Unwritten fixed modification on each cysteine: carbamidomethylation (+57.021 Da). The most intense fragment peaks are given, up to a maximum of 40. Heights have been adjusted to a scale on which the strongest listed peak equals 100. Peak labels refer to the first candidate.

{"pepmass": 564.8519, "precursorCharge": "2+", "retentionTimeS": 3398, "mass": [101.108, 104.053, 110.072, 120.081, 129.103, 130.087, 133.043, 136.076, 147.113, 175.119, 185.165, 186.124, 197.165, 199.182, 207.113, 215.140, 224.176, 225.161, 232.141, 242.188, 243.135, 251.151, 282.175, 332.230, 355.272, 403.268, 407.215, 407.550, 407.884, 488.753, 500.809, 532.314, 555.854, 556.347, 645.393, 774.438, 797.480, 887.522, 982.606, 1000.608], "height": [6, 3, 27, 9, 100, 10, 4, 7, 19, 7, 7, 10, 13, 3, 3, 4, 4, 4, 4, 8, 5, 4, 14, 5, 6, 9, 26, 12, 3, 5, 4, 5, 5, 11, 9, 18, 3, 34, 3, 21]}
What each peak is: 147.113 is y1 | 332.230 is y3 | 403.268 is y4 | 532.314 is y5 | 645.393 is y6 | 774.438 is y7 | 887.522 is y8 | 1000.608 is y9 | 500.809 is y9^2+ | 242.188 is b2 | 355.272 is b3 | 797.480 is b7 | 982.606 is b9 | 129.103 is y1-H2O | 130.087 is y1-NH3 | 224.176 is b2-H2O | 225.161 is b2-NH3 | 101.108 is a1 | 555.854 is precursor-H2O^2+ | 556.347 is precursor-NH3^2+ | 186.124 is int(GK) | 215.140 is int(IE-CO) | 243.135 is int(IE)
Match: KLIELQ(deam)AGKK
Confidence in the match: 0.98
Other candidates: none
Modifications: deamidation on Q6 | Elemental formula: C51H93N13O15 | Monoisotopic mass: 1127.6914 Da | Precursor mass error: -1.9 ppm | Intensity explained: 66% | Cleavages seen: 8 of 9 | Observed mass: 1127.689 Da | Order not fixed by the main ion series: G8-K9

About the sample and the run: This one is from Homo sapiens. Precursors were fragmented using HCD.